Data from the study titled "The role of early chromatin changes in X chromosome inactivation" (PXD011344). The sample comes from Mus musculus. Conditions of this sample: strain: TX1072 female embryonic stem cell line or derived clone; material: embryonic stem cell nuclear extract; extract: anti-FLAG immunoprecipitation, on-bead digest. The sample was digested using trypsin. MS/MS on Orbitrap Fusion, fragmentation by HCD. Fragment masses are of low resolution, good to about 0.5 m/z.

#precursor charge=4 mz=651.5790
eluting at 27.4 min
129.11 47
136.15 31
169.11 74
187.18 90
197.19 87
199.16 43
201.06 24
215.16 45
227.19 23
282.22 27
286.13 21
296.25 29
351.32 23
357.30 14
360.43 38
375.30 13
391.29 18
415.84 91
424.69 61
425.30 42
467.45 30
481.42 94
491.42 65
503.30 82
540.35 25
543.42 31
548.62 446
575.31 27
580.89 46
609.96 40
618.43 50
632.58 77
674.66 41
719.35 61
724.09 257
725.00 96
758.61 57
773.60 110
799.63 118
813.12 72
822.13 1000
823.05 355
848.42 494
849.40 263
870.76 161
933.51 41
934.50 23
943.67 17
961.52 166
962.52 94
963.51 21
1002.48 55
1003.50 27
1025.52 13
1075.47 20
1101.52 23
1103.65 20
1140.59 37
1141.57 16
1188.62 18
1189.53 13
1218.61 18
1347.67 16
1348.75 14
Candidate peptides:
* ARYPSGSEIPVVEDEEKVDERAK 99%
Chemical formula: C111H179N31O41 | Calculated mass: 2602.2875 Da | Error: -0.2 ppm | Bond coverage: 12 of 22 | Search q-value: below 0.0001 | Neutral mass: 2602.287 Da | Order not fixed by the main ion series: A1-Y3, P4-S5, G6-S7, E15-V18, E20-K23
Fragment assignments: 503.30 is y4, 618.43 is y5, 1103.65 is y9, 1218.61 is y10, 609.96 is y10++, 1347.67 is y11, 724.09 is y12++, 773.60 is y13++, 822.13 is y14++, 548.62 is y14+++, 391.29 is b3, 575.31 is b5, 719.35 is b7, 360.43 is b7++, 848.42 is b8, 424.69 is b8++, 961.52 is b9, 481.42 is b9++, 129.11 is y1-H2O, 201.06 is y2-NH3, 415.84 is b8-H2O++, 1140.59 is b11-NH3, 933.51 is a9, 136.15 is immonium Y, 849.40 is b8 isotope, 962.52 is b9 isotope, 1141.57 is b11-NH3 isotope, 1348.75 is y11 isotope